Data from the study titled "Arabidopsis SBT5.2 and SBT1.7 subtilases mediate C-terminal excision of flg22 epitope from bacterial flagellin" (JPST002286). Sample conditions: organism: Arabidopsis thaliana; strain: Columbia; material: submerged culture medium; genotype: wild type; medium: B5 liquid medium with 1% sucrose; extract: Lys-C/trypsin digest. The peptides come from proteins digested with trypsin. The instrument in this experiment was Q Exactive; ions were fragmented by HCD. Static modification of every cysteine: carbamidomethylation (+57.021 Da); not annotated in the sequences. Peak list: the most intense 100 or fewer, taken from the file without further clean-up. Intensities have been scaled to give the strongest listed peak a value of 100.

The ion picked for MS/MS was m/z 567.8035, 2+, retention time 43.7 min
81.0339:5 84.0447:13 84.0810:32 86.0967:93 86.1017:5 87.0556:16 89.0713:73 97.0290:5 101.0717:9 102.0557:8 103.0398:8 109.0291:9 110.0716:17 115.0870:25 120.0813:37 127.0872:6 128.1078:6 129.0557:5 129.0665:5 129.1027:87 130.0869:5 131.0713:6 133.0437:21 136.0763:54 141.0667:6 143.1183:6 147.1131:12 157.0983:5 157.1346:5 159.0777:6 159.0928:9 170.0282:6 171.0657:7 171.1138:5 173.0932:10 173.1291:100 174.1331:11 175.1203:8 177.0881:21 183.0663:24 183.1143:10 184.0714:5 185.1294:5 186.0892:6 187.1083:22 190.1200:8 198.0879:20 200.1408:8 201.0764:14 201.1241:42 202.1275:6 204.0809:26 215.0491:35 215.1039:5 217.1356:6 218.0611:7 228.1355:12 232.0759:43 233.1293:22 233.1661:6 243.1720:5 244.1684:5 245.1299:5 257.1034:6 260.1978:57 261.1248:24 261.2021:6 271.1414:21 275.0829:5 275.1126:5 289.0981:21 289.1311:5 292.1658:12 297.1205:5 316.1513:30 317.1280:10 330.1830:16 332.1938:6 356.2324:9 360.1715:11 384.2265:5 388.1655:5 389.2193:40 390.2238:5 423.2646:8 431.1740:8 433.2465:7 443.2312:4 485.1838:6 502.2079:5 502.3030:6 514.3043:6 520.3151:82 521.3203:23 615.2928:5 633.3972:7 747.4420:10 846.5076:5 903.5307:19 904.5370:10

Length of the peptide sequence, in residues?
10 amino acid residues.

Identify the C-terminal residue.
That is leucine or isoleucine (L/I).

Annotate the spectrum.
mz,ion
260.1978,y2 +KI
423.2646,y3 +Y
520.3151,y4 +P
633.3972,y5 +I
747.4420,y6 +N
846.5076,y7 +V
903.5307,y8 +G
232.0759,b2 +AC
289.0981,b3 +G
388.1655,b4 +V
502.2079,b5 +N
615.2928,b6 +I
243.1720,y2-NH3
502.3030,y4-H2O
485.1838,b5-NH3
204.0809,a2
360.1715,a4
271.1414,int. GVN
317.1280,int. CGV
384.2265,int. GVNI
389.2193,int. PYK
431.1740,int. CGVN
84.0810,Imm-K-NH3
86.0967,Imm-L/I
87.0556,Imm-N
133.0437,Imm-C(cam)
136.0763,Imm-Y
261.2021,y2 isotope
390.2238,int. PYK isotope
521.3203,y4 isotope
904.5370,y8 isotope

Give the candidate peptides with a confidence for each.
#1 ACGVNIPYKI [secure]

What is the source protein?
Non-specific lipid-transfer protein 1 (LTP1, Q42589, Arabidopsis thaliana), residues 99 to 108 (not unique: other genes encoding it, 11).